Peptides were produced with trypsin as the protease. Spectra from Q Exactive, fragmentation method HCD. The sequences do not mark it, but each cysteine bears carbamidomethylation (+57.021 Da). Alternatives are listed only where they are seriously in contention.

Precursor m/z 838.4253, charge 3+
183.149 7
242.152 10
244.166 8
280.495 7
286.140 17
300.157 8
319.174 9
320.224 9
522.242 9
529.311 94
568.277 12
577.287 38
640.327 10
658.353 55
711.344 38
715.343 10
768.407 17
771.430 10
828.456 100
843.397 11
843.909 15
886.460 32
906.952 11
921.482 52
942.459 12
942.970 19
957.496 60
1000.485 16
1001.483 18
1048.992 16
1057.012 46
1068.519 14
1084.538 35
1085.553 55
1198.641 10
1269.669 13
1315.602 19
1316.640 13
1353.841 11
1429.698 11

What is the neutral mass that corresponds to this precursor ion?
With 1.00728 as the proton mass, (m/z − 1.00728) × 3 = 2512.254 Da.

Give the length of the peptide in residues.
24 residues long.

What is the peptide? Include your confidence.
APQGGAQTPLYCALQEGIEPLSGR (firm, 99%)

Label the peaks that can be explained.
[(300.157, "internal EGI"), (319.174, "y3"), (529.311, "y5"), (658.353, "y6"), (711.344, "b8"), (771.430, "y7"), (828.456, "y8"), (921.482, "b10"), (957.496, "y9"), (1068.519, "y10-NH3"), (1084.538, "b11"), (1085.553, "y10"), (1198.641, "y11"), (1269.669, "y12"), (1315.602, "b13"), (1429.698, "y13")]

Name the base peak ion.
The signal at m/z 828.456 is annotated y8: the last 8 residues (GIEPLSGR), charge 1+.

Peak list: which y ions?
y3, y5, y6, y7, y8, y9, y10, y11, y12 and y13.

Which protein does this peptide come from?
Dehydrogenase/reductase SDR family member 13 (Dhrs13, Q5SS80), residues 257 to 280.

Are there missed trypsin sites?
None.